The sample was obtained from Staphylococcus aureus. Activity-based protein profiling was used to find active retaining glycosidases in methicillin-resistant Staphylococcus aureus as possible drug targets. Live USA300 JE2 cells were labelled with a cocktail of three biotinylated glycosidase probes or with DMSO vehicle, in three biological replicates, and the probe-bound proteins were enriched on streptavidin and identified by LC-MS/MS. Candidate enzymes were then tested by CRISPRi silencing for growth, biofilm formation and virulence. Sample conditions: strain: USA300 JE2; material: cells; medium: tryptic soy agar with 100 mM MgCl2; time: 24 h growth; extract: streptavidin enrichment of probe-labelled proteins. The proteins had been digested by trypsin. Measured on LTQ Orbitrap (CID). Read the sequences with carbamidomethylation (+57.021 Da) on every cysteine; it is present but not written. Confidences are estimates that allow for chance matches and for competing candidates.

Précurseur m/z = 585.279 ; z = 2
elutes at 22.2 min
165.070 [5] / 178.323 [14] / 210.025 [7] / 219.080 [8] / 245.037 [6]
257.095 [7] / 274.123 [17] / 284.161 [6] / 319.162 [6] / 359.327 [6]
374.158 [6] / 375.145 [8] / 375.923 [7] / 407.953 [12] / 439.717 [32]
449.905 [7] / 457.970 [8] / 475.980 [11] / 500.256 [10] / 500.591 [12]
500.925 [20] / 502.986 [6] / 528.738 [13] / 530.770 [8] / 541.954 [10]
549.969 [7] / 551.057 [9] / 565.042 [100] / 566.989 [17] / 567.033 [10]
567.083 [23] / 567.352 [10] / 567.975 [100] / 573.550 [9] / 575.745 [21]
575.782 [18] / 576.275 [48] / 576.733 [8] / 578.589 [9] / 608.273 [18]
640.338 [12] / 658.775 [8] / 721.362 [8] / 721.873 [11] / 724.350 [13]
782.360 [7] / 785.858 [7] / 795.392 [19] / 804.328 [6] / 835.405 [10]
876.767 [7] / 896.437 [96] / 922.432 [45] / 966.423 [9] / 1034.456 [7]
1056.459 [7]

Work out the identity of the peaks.
y3: 319.162
y6: 724.350
y7: 795.392
y8: 896.437
y9: 1056.459
y9++: 528.738
b2: 274.123
b8: 966.423
y8-H2O++: 439.717
precursor-H2O++: 576.275

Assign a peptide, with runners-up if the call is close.
ICTAYELDGK
Certainty: 0.99
Other contenders: none